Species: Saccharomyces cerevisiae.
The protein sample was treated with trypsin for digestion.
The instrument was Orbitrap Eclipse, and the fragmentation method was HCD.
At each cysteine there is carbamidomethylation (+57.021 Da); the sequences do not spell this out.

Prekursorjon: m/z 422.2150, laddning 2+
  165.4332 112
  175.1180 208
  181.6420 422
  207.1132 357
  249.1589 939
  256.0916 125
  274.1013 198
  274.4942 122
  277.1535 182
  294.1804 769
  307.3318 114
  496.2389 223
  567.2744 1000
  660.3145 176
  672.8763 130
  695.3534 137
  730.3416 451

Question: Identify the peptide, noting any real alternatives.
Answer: LYASDFK (confident, 99%)

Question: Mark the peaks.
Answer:
294.1804	y2
496.2389	y4
567.2744	y5
730.3416	y6
277.1535	b2
249.1589	a2
256.0916	int. ASD-H2O
274.1013	int. ASD

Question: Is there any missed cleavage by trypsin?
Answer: Count: 0.

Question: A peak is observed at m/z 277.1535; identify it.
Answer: m/z 277.1535: b2, the first 2 residues (LY), charge 1+.